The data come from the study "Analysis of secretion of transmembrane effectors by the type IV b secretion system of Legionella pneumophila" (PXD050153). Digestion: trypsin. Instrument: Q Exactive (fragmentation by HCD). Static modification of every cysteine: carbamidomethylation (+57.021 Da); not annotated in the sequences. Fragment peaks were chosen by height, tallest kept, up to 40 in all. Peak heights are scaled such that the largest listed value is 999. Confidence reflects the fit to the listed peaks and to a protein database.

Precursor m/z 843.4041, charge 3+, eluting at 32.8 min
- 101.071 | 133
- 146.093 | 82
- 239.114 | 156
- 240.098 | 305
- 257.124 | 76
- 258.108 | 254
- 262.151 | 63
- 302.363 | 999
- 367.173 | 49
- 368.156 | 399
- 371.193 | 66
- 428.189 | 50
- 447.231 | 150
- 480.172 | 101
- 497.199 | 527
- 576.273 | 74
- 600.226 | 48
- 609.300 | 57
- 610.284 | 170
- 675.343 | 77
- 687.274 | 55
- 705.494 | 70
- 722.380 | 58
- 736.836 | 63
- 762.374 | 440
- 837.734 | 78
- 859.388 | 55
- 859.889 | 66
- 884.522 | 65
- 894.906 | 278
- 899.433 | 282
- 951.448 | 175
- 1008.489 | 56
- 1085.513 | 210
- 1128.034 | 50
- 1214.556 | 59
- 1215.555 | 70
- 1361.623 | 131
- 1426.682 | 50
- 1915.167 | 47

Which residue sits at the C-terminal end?
Arginine, symbol R.

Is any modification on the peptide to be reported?
Modifications to report: none.

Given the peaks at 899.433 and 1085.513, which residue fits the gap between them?
The spacing of 186.080 matches tryptophan (W), whose residue mass is 186.079.

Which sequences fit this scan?
QQQELIANNQFEWHSVENASR
Confidence in the match: confident

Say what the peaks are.
262.151	y2
447.231	y4
576.273	y5
675.343	y6
762.374	y7
899.433	y8
1085.513	y9
1214.556	y10
1361.623	y11
859.388	y14 2+
894.906	y15 2+
951.448	y16 2+
257.124	b2
736.836	y12-NH3 2+
1128.034	y19-NH3 2+
239.114	b2-H2O
240.098	b2-NH3
367.173	b3-H2O
368.156	b3-NH3
497.199	b4-NH3
609.300	b5-H2O
610.284	b5-NH3
722.380	b6-H2O
101.071	a1
837.734	parent-NH3 3+
258.108	int(QE)
371.193	int(QEL)
428.189	int(ANNQ)
859.889	y14 2+ isotope
1215.555	y10 isotope

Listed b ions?
b2.